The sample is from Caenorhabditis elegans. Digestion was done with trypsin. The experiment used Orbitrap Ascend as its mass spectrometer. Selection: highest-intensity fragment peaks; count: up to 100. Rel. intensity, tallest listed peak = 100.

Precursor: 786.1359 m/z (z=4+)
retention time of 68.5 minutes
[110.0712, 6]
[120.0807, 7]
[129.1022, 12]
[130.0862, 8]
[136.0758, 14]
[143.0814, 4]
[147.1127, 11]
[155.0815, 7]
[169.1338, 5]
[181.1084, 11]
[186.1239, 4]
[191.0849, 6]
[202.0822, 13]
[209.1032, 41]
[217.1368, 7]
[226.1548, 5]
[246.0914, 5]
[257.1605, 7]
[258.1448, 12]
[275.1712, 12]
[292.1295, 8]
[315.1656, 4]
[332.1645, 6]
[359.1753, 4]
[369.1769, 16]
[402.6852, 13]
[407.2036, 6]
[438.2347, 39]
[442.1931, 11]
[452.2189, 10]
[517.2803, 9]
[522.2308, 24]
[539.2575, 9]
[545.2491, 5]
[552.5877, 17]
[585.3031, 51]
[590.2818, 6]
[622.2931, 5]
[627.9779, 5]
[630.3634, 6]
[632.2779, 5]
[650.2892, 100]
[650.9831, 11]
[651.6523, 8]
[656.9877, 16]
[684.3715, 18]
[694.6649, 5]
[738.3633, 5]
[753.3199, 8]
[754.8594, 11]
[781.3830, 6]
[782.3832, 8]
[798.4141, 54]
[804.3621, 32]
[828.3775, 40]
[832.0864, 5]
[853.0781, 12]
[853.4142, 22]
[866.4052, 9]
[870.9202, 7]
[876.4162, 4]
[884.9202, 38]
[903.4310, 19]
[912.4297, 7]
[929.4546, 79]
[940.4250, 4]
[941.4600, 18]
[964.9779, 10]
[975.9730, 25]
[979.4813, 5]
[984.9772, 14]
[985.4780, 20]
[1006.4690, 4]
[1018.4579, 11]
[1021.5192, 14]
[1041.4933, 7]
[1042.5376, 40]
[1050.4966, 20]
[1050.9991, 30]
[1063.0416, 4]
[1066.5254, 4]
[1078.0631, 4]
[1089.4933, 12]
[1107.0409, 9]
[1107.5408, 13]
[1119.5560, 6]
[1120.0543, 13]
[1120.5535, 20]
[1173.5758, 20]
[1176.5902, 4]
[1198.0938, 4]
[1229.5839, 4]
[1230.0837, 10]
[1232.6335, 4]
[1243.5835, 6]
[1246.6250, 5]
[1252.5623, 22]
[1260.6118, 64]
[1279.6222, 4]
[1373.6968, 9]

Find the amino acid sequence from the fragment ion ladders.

Since the precursor at m/z 786.1359 has charge 4+, its neutral mass is 3140.514 Da.

With water plus a proton (19.018) as the starting point, the y ladder from the C-terminus reads:
y1 147.1127: +128.0949 = K
y2 275.1712: +128.0585 = Q
y3 438.2347: +163.0635 = Y
y4 585.3031: +147.0684 = F
y5 684.3715: +99.0684 = V
y6 798.4141: +114.0426 = N
y7 929.4546: +131.0405 = M
y8 1042.5376: +113.0830 = L/I
y9 1173.5758: +131.0382 = M
y10 1260.6118: +87.0360 = S
y11 1373.6968: +113.0850 = L/I
Between the last y ion and the whole peptide (MH+): 1767.82 = a stretch that the mass alone does not identify

Beginning at a proton (1.007), read the b ions from the N-terminus:
b2 209.1032: +208.0959 = possibly A + H
b4 407.2036: +198.1004 = possibly P + T
b5 522.2308: +115.0272 = D
b6 650.2892: +128.0584 = Q
b8 804.3621: +154.0729 = possibly G + P
b9 903.4310: +99.0689 = V
b10 1018.4579: +115.0269 = D
b11 1089.4933: +71.0354 = A
b12 1252.5623: +163.0690 = Y

Given the precursor mass, the b ion at 1252.5623 and the y ion at 1373.6968 break bonds that are 516.27 apart: a stretch that the mass alone does not identify

From these steps alone: [208.0959][198.1004]DQ[154.0729]VDAY[516.27]LSMLMNVFYQK. I and L are not distinguished.

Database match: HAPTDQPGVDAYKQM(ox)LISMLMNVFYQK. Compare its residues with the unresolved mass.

208.0959: HA, 208.096 by calculation
198.1004: PT, 198.100 by calculation
154.0729: PG, 154.074 by calculation
516.27: KQM(ox)L, 516.273 by calculation
Calculated mass 3140.513 Da; observed 3140.514 Da.

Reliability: confident
Labelled peaks:
110.0712	immonium H
120.0807	immonium F
129.1022	y1-H2O
130.0862	y1-NH3
136.0758	immonium Y
147.1127	y1
155.0815	internal-PG
181.1084	a2
209.1032	b2
246.0914	internal-MN
257.1605	y2-H2O
258.1448	y2-NH3
275.1712	y2
292.1295	internal-YQ
332.1645	internal-ISM
359.1753	internal-LMN
369.1769	internal-PGVD
402.6852	b8++
407.2036	b4
438.2347	y3
442.1931	internal-PTDQ
452.2189	b9++
517.2803	internal-KQM(ox)L
522.2308	b5
545.2491	b11++
552.5877	b15+++
585.3031	y4
590.2818	b16+++
622.2931	y10-NH3++
627.9779	b17+++
632.2779	b6-H2O
650.2892	b6
656.9877	b18+++
684.3715	y5
738.3633	b20+++
754.8594	b14++
781.3830	y6-NH3
798.4141	y6
804.3621	b8
828.3775	b15++
853.0781	b23+++
853.4142	b23+++ M+1
884.9202	b16++
903.4310	b9
929.4546	y7
941.4600	b17++
975.9730	b18-H2O++
984.9772	b18++
985.4780	b18++ M+1
1018.4579	b10
1041.4933	b19-H2O++
1042.5376	y8
1050.4966	b19++
1050.9991	b19++ M+1
1089.4933	b11
1107.0409	b20++
1107.5408	b20++ M+1
1120.0543	y18++
1120.5535	y18++ M+1
1173.5758	y9
1198.0938	y20++
1229.5839	b22++
1230.0837	b22++ M+1
1243.5835	y10-NH3
1246.6250	y21++
1252.5623	b12
1260.6118	y10
1373.6968	y11